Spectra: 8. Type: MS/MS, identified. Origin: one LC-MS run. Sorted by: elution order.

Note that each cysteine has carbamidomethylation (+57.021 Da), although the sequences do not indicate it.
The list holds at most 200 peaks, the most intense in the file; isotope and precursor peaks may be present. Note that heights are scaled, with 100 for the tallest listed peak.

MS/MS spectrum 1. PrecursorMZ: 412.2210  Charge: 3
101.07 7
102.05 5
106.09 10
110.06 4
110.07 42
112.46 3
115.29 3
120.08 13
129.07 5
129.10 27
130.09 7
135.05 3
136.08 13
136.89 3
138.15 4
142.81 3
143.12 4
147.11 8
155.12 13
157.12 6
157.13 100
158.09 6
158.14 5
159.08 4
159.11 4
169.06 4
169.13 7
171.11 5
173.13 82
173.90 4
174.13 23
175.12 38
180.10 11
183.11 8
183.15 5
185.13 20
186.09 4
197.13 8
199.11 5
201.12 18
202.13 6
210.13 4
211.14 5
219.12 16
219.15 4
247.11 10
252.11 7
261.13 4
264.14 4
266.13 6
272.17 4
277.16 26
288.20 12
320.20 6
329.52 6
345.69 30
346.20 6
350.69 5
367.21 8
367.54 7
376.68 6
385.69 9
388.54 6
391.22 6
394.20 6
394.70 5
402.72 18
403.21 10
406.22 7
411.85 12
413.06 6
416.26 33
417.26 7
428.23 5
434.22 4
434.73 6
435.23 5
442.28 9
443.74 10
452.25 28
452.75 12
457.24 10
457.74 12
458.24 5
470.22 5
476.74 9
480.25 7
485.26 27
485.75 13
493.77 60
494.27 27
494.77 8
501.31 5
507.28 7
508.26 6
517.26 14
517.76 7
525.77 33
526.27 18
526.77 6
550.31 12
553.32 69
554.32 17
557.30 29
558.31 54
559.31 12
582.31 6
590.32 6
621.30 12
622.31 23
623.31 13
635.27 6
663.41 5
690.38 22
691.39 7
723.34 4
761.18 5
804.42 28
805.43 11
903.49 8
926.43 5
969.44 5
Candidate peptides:
1. ALM[+15.9949]VNHHQLR 0.99
Calculated monoisotopic mass: 1233.6401 Da
Labelled peaks: immonium Q 101.07; immonium H 110.07; a2 157.13; y1-NH3 158.09; a2 iso1 158.14; y1 175.12; b2 185.13; M[+15.9949]V-CO internal 219.12; M[+15.9949]V internal 247.11; NH internal 252.11; LM[+15.9949] internal 261.13; HQ internal 266.13; y4++ 277.16; y2 288.20; y5++ 345.69; y5++ iso1 346.20; y6-NH3++ 394.20; y6++ 402.72; y6++ iso1 403.21; parent-H2O+++ 406.22; y3 416.26; y7-NH3++ 443.74; y7++ 452.25; y7++ iso1 452.75; y8-CH4SO++ 493.77; y8-CH4SO++ iso1 494.27; y8-CH4SO++ iso2 494.77; y8-NH3++ 517.26; y8-NH3++ iso1 517.76; y8++ 525.77; y8++ iso1 526.27; y8++ iso2 526.77; y9-CH4SO++ 550.31; y4 553.32; y4 iso1 554.32; y9++ 582.31; y5 690.38; y5 iso1 691.39; y6 804.42; y6 iso1 805.43; y7 903.49

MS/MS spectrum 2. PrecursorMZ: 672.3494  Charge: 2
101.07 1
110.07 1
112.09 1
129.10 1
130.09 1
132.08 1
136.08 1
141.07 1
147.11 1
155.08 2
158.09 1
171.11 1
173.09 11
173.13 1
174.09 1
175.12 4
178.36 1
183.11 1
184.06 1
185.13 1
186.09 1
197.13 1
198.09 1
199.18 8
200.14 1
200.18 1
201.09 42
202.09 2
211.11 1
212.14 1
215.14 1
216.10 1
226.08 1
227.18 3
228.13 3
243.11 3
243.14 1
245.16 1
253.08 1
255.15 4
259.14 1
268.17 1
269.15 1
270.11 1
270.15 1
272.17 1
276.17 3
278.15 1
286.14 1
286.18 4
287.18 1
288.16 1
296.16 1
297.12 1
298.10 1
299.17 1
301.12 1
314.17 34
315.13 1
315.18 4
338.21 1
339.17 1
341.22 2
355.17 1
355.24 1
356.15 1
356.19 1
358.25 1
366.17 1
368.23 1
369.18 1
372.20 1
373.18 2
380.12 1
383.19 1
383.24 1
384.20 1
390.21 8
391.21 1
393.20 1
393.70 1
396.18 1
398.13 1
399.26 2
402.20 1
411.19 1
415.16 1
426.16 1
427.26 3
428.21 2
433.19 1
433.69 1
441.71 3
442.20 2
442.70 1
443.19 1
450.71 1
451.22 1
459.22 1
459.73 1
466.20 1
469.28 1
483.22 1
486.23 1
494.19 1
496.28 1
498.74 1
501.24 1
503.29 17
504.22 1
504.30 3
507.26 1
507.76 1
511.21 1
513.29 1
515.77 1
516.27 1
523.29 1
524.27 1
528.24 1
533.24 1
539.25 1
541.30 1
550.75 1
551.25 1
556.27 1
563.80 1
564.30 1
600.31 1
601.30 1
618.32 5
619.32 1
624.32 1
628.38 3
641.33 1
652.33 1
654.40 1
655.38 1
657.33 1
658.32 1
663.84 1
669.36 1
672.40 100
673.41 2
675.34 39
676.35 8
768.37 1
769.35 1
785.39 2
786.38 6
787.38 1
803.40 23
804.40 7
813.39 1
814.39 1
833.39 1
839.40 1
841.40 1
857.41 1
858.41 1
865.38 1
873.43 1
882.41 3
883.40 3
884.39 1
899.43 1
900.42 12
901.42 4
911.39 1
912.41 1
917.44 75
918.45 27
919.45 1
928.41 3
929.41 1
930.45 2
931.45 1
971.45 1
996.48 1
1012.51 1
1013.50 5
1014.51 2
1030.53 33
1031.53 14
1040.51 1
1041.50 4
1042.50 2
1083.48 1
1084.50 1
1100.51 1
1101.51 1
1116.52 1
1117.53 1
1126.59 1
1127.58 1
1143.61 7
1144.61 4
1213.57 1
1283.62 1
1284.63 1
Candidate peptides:
1. AEIINQGDINTR 0.99
Calculated monoisotopic mass: 1342.6841 Da
Labelled peaks: immonium Q 101.07; immonium R-NH3 112.09; y1-NH3 158.09; a2 173.09; a2 iso1 174.09; y1 175.12; QG internal 186.09; NT-H2O internal 198.09; II-CO internal 199.18; IN-CO internal 200.14; II-CO internal iso1 200.18; b2 201.09; b2 iso1 202.09; EI-CO internal 215.14; NT internal 216.10; II internal 227.18; IN internal 228.13; NQ internal 243.11; EI internal 243.14; y2-NH3 259.14; y2 276.17; GDI internal 286.14; a3 286.18; a3 iso1 287.18; b3-H2O 296.16; QGD internal 301.12; b3 314.17; b3 iso1 315.18; IIN internal 341.22; INQ internal 356.19; y3-H2O 372.20; y3-NH3 373.18; y3 390.21; y3 iso1 391.21; y7-H2O++ 393.20; a4 399.26; y7++ 402.20; NQGD internal 415.16; b4 427.26; y8-NH3++ 450.71; y8-NH3++ iso1 451.22; y8++ 459.22; y8++ iso1 459.73; y4 503.29; y4 iso1 504.30; y9-NH3++ 507.26; y9-NH3++ iso1 507.76; y9++ 515.77; y9++ iso1 516.27; b5-H2O 523.29; b5-NH3 524.27; b5 541.30; y10-NH3++ 563.80; y10-NH3++ iso1 564.30; y5-H2O 600.31; y5-NH3 601.30; y5 618.32; y5 iso1 619.32; b6-NH3 652.33; y6-H2O 657.33; y6-NH3 658.32; parent-NH3++ 663.84; b6 669.36; y6 675.34; y6 iso1 676.35; y7-H2O 785.39; y7-NH3 786.38; y7-NH3 iso1 787.38; y7 803.40; y7 iso1 804.40; b8 841.40; y8-H2O 899.43; y8-NH3 900.42; y8-NH3 iso1 901.42; y8 917.44; y8 iso1 918.45; y8 iso2 919.45; y9-H2O 1012.51; y9-NH3 1013.50; y9-NH3 iso1 1014.51; y9 1030.53; y9 iso1 1031.53; y10-NH3 1126.59; y10 1143.61; y10 iso1 1144.61

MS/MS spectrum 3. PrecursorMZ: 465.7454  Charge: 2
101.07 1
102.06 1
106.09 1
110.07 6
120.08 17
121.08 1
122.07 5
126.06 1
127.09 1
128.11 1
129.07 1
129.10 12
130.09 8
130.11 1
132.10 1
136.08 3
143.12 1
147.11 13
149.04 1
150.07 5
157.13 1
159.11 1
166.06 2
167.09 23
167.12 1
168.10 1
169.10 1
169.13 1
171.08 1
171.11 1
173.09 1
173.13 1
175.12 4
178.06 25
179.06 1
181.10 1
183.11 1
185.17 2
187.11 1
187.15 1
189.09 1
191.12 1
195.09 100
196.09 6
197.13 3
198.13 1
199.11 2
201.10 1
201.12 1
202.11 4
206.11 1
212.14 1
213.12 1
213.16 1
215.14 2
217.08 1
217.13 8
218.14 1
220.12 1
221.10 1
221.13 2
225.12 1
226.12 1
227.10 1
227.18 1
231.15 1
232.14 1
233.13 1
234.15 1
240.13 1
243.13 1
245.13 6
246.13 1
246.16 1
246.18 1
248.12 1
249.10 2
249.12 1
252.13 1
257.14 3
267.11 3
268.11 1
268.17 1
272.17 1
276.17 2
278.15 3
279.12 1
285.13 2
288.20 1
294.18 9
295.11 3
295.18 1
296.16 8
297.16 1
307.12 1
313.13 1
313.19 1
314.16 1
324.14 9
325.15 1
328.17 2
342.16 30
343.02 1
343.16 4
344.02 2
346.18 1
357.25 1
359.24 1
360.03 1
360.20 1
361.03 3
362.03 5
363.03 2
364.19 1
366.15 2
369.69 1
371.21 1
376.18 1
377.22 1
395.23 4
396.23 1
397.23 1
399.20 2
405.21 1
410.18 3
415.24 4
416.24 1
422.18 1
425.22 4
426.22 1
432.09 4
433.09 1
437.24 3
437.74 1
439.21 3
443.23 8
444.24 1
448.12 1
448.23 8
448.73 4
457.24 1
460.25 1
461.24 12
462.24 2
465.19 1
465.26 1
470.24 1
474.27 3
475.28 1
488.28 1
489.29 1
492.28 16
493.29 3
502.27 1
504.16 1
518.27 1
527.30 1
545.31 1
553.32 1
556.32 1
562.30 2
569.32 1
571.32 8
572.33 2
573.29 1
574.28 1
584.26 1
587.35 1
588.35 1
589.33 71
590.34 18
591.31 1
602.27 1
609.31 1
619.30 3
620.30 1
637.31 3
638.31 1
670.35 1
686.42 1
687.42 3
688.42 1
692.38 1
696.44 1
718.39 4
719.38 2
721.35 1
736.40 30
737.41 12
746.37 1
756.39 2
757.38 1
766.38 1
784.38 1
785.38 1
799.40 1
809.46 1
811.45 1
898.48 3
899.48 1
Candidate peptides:
1. GHFPPTFK 0.99
Calculated monoisotopic mass: 929.4759 Da
Labelled peaks: immonium H 110.07; immonium F 120.08; immonium F iso1 121.08; y1-H2O 129.10; y1-NH3 130.09; y1-H2O iso1 130.11; y1 147.11; a2 167.09; a2 iso1 168.10; PT-CO internal 171.11; PT-H2O internal 181.10; b2 195.09; b2 iso1 196.09; PT internal 199.11; FP-CO internal 217.13; FP-CO internal iso1 218.14; TF-CO internal 221.13; FP internal 245.13; FP internal iso1 246.13; TF internal 249.12; HF-CO internal 257.14; y2-H2O 276.17; PPT-H2O internal 278.15; HF internal 285.13; y2 294.18; y2 iso1 295.18; PPT internal 296.16; PPT internal iso1 297.16; a3 314.16; b3-H2O 324.14; b3-H2O iso1 325.15; PTF-H2O internal 328.17; b3 342.16; b3 iso1 343.16; PTF internal 346.18; y3-H2O 377.22; y3 395.23; y3 iso1 396.23; y7++ 437.24; y7++ iso1 437.74; b4 439.21; FPPT internal 443.23; y4-H2O 474.27; y4-H2O iso1 475.28; y4 492.28; y4 iso1 493.29; y5-H2O 571.32; y5-H2O iso1 572.33; y5 589.33; y5 iso1 590.34; a6 609.31; b6-H2O 619.30; b6-H2O iso1 620.30; b6 637.31; b6 iso1 638.31; y6-H2O 718.39; y6-NH3 719.38; y6 736.40; y6 iso1 737.41; a7 756.39; b7 784.38; b7 iso1 785.38

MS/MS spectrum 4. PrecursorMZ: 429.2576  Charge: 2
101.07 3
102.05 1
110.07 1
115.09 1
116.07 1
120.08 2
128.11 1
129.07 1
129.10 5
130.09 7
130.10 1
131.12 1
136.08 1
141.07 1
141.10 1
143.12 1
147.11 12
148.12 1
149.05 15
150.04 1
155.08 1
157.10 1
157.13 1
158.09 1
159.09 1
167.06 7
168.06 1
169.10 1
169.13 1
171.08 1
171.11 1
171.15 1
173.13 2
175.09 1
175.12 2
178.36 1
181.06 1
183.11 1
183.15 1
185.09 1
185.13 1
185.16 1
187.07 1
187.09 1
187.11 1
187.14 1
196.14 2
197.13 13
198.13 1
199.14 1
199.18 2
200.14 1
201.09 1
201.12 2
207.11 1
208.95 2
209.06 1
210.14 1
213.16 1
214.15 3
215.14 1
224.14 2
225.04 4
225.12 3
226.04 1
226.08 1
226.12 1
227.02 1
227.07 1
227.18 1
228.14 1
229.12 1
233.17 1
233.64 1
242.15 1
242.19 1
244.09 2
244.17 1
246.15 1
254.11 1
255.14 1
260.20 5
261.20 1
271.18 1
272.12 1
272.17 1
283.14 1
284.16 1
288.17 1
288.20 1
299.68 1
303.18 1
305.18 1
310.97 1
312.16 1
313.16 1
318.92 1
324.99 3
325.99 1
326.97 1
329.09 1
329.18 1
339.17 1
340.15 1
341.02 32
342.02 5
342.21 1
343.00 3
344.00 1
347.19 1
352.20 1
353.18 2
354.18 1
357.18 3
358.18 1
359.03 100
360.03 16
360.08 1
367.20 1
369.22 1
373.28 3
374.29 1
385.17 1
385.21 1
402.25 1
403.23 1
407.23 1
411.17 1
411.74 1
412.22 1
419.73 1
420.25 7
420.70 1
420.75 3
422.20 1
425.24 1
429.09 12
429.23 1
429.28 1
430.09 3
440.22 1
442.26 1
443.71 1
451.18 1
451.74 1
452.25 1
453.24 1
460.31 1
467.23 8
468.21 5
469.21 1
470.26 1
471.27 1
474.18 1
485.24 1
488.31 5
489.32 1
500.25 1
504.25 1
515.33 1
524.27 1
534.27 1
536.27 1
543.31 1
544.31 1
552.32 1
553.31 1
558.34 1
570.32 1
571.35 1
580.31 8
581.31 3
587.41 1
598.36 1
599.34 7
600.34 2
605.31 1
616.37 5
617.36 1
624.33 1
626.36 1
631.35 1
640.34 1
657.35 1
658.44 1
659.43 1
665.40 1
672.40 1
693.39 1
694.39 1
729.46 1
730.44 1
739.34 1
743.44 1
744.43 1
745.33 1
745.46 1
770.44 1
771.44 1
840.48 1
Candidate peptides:
1. QLQDLIK 0.99
Calculated monoisotopic mass: 856.5018 Da
Labelled peaks: a1 101.07; y1-H2O 129.10; y1-NH3 130.09; y1-H2O iso1 130.10; y1 147.11; y1 iso1 148.12; a2 214.15; b2-H2O 224.14; b2-NH3 225.12; b2 242.15; y2-H2O 242.19; y2 260.20; y2 iso1 261.20; y5-H2O++ 299.68; DLI internal 342.21; b3-H2O 352.20; b3-NH3 353.18; b3-NH3 iso1 354.18; LQD internal 357.18; LQD internal iso1 358.18; y3 373.28; y3 iso1 374.29; parent-H2O++ 420.25; parent-H2O++ iso1 420.75; b4-H2O 467.23; b4-NH3 468.21; b4-NH3 iso1 469.21; LQDL internal 470.26; b4 485.24; y4 488.31; y4 iso1 489.32; b5-H2O 580.31; b5-H2O iso1 581.31; y5-H2O 598.36; y5-NH3 599.34; y5-NH3 iso1 600.34; y5 616.37; b6-H2O 693.39; b6-H2O iso1 694.39; y6 729.46

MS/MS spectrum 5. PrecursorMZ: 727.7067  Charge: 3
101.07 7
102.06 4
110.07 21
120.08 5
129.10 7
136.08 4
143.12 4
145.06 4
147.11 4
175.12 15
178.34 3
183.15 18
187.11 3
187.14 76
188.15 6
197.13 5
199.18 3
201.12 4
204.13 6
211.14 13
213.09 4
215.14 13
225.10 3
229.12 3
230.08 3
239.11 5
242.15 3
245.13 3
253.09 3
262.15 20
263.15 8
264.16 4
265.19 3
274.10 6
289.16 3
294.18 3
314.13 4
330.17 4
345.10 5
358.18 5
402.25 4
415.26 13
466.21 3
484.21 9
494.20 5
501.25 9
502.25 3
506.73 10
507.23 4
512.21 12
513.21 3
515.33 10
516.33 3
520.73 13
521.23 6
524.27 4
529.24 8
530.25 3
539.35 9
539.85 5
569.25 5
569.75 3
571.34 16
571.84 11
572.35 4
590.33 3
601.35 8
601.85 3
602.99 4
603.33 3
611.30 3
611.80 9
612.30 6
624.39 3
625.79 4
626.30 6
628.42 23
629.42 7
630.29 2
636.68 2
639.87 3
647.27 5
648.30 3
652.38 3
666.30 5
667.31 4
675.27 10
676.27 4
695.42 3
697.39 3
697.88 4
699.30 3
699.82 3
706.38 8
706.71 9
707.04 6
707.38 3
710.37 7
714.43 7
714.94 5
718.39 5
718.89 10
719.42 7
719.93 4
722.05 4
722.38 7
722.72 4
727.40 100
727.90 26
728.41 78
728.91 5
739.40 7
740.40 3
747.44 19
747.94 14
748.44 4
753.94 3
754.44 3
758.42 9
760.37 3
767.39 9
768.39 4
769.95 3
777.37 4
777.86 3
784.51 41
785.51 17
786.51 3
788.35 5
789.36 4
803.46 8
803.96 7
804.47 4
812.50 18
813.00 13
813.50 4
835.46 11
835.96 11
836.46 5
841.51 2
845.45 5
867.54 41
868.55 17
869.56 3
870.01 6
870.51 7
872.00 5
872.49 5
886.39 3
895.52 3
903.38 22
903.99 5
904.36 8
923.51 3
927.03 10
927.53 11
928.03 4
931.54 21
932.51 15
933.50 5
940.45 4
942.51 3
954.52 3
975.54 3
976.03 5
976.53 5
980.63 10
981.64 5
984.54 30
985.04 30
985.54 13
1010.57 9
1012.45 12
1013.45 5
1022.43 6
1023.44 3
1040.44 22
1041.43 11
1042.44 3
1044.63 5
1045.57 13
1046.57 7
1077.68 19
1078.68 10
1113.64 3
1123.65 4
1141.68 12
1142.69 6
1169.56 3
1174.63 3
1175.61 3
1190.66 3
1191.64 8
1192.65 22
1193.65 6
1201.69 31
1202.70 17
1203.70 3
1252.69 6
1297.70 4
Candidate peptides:
1. SGETHYLDHPLM[+15.9949]GVIIQVR 0.99
Calculated monoisotopic mass: 2180.1048 Da
Labelled peaks: immonium Q 101.07; immonium E 102.06; immonium H 110.07; immonium Y 136.08; b2 145.06; y1 175.12; b3 274.10; PLM[+15.9949] internal 358.18; y3 402.25; a5 484.21; b5-H2O 494.20; b5 512.21; y4 515.33; b9++ 520.73; b9++ iso1 521.23; HYLD internal 529.24; HYLD internal iso1 530.25; y10-CH4SO++ 539.35; y10-CH4SO++ iso1 539.85; b10++ 569.25; b10++ iso1 569.75; y10++ 571.34; y10++ iso1 571.84; y10++ iso2 572.35; b11++ 625.79; y5 628.42; y5 iso1 629.42; y16+++ 636.68; y11++ 639.87; b6 675.27; y12++ 697.39; parent-CH4SO+++ 706.38; parent-CH4SO+++ iso1 706.71; parent-CH4SO+++ iso2 707.04; parent-CH4SO+++ iso3 707.38; y13++ 753.94; y13++ iso1 754.44; y7 784.51; y7 iso1 785.51; y7 iso2 786.51; b7 788.35; b7 iso1 789.36; y14-CH4SO++ 803.46; y14-CH4SO++ iso1 803.96; y14-CH4SO++ iso2 804.47; y14++ 835.46; y14++ iso1 835.96; y14++ iso2 836.46; y8-CH4SO 867.54; y8-CH4SO iso1 868.55; y8-CH4SO iso2 869.56; b8 903.38; y15++ 903.99; y8 931.54; y16++ 954.52; y9-CH4SO 980.63; y9-CH4SO iso1 981.64; a9 1012.45; a9 iso1 1013.45; b9-H2O 1022.43; b9 1040.44; b9 iso1 1041.43; b9 iso2 1042.44; y9 1044.63; y10-CH4SO 1077.68; y10-CH4SO iso1 1078.68; y10 1141.68; y10 iso1 1142.69

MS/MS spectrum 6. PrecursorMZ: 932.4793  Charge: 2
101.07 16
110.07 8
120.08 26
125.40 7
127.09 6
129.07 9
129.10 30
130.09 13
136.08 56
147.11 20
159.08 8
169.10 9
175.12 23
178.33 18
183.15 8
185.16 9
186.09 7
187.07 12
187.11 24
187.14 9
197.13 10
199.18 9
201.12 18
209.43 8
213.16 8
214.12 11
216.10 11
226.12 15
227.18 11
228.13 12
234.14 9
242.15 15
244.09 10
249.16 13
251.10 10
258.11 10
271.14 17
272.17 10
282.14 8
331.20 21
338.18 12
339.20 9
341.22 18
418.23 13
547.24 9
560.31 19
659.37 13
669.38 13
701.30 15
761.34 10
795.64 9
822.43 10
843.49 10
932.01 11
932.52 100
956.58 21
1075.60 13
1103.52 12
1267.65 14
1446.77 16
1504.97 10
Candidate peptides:
1. AAQM[+15.9949]FDEVIIAVAASPSK 0.99
Calculated monoisotopic mass: 1862.9448 Da
Labelled peaks: immonium Q 101.07; immonium F 120.08; y1-H2O 129.10; y1-NH3 130.09; y1 147.11; y2 234.14; AVA internal 242.15; b3 271.14; y3 331.20; y4 418.23; y6 560.31; y7 659.37; y9 843.49; y10 956.58; y14 1446.77

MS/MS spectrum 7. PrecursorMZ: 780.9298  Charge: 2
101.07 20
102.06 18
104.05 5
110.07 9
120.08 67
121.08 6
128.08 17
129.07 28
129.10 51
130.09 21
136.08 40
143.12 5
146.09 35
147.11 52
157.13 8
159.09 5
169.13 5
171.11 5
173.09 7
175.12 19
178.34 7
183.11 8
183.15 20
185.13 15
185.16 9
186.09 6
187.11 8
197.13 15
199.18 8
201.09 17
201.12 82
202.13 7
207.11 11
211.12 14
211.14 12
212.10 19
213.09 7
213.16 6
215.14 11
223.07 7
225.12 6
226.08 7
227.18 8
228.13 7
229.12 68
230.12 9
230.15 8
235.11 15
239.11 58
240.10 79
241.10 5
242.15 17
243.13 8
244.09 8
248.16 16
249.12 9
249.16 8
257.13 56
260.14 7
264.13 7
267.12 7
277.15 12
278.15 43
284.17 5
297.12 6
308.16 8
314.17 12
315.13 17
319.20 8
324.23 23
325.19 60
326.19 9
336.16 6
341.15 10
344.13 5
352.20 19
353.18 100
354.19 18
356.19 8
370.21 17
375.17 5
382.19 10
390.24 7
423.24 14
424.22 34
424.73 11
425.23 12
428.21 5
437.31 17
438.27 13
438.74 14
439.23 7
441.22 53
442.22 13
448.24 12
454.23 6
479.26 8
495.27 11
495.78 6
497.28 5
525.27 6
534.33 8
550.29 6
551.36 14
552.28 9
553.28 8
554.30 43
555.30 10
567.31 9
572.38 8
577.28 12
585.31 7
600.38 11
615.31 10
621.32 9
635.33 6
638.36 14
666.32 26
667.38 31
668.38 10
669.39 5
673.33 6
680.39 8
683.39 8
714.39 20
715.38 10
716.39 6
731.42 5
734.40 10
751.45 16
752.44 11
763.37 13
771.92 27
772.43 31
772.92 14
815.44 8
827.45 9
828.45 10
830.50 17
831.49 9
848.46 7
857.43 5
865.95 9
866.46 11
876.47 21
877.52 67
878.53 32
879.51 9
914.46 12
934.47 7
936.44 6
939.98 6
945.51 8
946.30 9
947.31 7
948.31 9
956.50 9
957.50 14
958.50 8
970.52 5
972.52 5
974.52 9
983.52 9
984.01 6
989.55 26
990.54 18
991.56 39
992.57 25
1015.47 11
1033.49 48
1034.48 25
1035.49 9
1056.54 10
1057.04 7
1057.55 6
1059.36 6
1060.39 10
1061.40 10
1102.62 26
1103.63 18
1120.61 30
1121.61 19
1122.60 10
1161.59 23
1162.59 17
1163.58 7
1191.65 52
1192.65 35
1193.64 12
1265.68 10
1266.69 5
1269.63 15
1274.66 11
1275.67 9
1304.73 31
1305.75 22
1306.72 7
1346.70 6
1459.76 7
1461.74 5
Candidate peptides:
1. QQIAENPILLYMK 0.99
Calculated monoisotopic mass: 1559.8382 Da
Labelled peaks: a1 101.07; immonium E 102.06; immonium M 104.05; y1-H2O 129.10; y1-NH3 130.09; immonium Y 136.08; y1 147.11; IA-CO internal 157.13; AE-CO internal 173.09; PI-CO internal 183.15; IA internal 185.13; IL-CO internal 199.18; AE internal 201.09; PI internal 211.14; NP internal 212.10; EN-H2O internal 226.08; IL internal 227.18; b2-H2O 239.11; b2-NH3 240.10; b2-NH3 iso1 241.10; QI internal 242.15; EN internal 244.09; LY-CO internal 249.16; b2 257.13; y2-H2O 260.14; LY internal 277.15; y2 278.15; AEN-H2O internal 297.12; IAE internal 314.17; AEN internal 315.13; PIL internal 324.23; NPI internal 325.19; NPI internal iso1 326.19; ENP internal 341.15; b3-H2O 352.20; b3-NH3 353.18; b3-NH3 iso1 354.19; b3 370.21; LLY internal 390.24; b4-H2O 423.24; b4-NH3 424.22; IAEN internal 428.21; PILL internal 437.31; NPIL internal 438.27; y3 441.22; y3 iso1 442.22; ENPI internal 454.23; b5-H2O 552.28; y4 554.30; y4 iso1 555.30; PILLY internal 600.38; b6-H2O 666.32; y5 667.38; y5 iso1 668.38; PILLYM internal 731.42; b7-H2O 763.37; parent-H2O++ 771.92; parent-H2O++ iso1 772.43; parent-H2O++ iso2 772.92; y7 877.52; y7 iso1 878.53; b9-H2O 989.55; y8 991.56; y8 iso1 992.57; b10-H2O 1102.62; b10-H2O iso1 1103.63; y9 1120.61; y9 iso1 1121.61; y9 iso2 1122.60; y10 1191.65; y10 iso1 1192.65; b11-H2O 1265.68; b11-H2O iso1 1266.69; y11 1304.73

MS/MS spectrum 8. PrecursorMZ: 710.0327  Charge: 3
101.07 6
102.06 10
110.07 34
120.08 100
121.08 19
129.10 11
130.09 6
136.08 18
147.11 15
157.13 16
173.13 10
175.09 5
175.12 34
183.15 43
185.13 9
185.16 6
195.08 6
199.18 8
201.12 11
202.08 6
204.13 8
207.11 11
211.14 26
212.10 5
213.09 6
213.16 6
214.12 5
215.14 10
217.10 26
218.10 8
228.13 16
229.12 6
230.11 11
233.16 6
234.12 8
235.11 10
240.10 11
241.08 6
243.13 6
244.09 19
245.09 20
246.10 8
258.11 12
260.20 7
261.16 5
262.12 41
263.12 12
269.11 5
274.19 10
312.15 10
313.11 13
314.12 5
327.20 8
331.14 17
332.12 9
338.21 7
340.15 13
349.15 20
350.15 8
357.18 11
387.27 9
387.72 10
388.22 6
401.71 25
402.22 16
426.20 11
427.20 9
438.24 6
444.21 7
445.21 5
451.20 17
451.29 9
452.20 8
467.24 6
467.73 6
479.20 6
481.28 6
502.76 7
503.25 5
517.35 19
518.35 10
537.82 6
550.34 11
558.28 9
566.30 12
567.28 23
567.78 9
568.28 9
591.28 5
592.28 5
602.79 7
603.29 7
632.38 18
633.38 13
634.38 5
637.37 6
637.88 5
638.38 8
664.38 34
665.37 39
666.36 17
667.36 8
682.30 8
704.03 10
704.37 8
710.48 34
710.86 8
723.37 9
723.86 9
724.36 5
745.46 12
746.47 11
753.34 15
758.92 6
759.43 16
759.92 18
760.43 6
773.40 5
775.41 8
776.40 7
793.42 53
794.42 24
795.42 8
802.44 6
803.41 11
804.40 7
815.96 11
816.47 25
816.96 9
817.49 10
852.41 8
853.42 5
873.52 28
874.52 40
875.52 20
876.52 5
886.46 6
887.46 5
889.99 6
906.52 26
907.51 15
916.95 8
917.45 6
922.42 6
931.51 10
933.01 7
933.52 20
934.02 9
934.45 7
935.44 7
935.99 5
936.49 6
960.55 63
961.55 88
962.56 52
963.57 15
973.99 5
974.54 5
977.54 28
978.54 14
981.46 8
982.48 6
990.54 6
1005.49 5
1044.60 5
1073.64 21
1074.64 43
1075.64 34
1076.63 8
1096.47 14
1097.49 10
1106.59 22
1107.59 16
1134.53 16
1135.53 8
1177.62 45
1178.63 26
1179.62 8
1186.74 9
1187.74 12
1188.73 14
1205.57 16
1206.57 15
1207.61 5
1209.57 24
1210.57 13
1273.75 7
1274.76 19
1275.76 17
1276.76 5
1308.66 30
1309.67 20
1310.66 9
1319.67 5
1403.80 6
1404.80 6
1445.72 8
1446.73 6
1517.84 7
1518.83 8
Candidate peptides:
1. QEVLNVHMAEAIENYLVR 0.99
Calculated monoisotopic mass: 2127.0783 Da
Labelled peaks: a1 101.07; immonium E 102.06; immonium H 110.07; immonium Y 136.08; y1 175.12; a2 230.11; b2-H2O 240.10; b2-NH3 241.08; b2 258.11; y2 274.19; VLN internal 327.20; b3-NH3 340.15; b3 357.18; y3 387.27; b7-H2O++ 401.71; b7-H2O++ iso1 402.22; b8-H2O++ 467.24; b8-H2O++ iso1 467.73; b9-H2O++ 502.76; b9-H2O++ iso1 503.25; y4 550.34; b5-H2O 566.30; b5-NH3 567.28; b5-NH3 iso1 568.28; b11-H2O++ 602.79; b11-H2O++ iso1 603.29; y5 664.38; b6-H2O 665.37; parent-H2O+++ 704.03; parent-H2O+++ iso1 704.37; y12++ 723.37; y12++ iso1 723.86; y12++ iso2 724.36; y6-H2O 775.41; y6-NH3 776.40; y6 793.42; y6 iso1 794.42; b7-NH3 803.41; y15++ 886.46; b8-NH3 934.45; y16++ 935.99; y16++ iso1 936.49; y8 977.54; y8 iso1 978.54; b9-NH3 1005.49; y9 1106.59; y9 iso1 1107.59; b10-NH3 1134.53; b10-NH3 iso1 1135.53; y10 1177.62; y10 iso1 1178.63; b11-NH3 1205.57; b11-NH3 iso1 1206.57; y11 1308.66; y11 iso1 1309.67; y11 iso2 1310.66; y12 1445.72; y12 iso1 1446.73
Apparently also in the isolation window: FNSFINESLLSGAIDTLKR/3 at m/z 709.05, with b2 262.12; b3 349.15; y4 517.35; y5 632.38; y6 745.46; y8 873.52; y9 960.55; y10 1073.64; y12 1273.75

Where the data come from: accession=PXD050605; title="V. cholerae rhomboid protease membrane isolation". Sample species: Vibrio cholerae O1 biovar El Tor str. N16961. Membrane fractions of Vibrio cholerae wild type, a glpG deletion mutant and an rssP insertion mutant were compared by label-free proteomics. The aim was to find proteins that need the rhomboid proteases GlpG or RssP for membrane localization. Proteins were proteolysed with trypsin. Acquisition was done on Orbitrap Fusion Lumos.